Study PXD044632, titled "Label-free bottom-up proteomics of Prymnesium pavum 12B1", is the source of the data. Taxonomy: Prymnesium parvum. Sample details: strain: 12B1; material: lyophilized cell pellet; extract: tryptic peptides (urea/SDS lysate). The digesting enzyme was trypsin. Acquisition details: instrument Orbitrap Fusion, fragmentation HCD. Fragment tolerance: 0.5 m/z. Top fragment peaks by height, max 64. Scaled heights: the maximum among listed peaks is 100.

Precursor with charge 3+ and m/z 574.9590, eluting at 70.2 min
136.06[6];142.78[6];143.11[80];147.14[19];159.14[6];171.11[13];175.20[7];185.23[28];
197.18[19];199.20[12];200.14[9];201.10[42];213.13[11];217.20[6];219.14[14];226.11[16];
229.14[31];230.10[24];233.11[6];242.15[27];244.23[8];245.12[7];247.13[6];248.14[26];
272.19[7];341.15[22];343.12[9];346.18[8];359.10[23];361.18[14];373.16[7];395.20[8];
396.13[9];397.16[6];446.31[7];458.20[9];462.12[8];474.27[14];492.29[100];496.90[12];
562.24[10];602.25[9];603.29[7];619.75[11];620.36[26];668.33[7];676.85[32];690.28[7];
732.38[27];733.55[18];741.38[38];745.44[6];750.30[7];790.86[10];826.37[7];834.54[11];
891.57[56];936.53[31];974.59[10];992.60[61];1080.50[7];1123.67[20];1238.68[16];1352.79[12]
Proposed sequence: AAVENDMTGTLKPFTK (99%)
PTMs: none
Theoretical neutral mass: 1721.8658 Da
Precursor error: -6.2 ppm
Intensity explained: 57%
Cleavages seen: 14 of 15
Taxon: Prymnesium parvum
Order taken from the database: T10-L11
Fragment ions:
| m/z | ion |
|---|---|
| 147.14 | y1 |
| 248.14 | y2 |
| 395.20 | y3 |
| 492.29 | y4 |
| 247.13 | y4^2+ |
| 620.36 | y5 |
| 834.54 | y7 |
| 891.57 | y8 |
| 446.31 | y8^2+ |
| 992.60 | y9 |
| 496.90 | y9^2+ |
| 1123.67 | y10 |
| 562.24 | y10^2+ |
| 1238.68 | y11 |
| 619.75 | y11^2+ |
| 1352.79 | y12 |
| 676.85 | y12^2+ |
| 741.38 | y13^2+ |
| 790.86 | y14^2+ |
| 826.37 | y15^2+ |
| 143.11 | b2 |
| 242.15 | b3 |
| 474.27 | y4-H2O |
| 974.59 | y9-H2O |
| 732.38 | y13-H2O^2+ |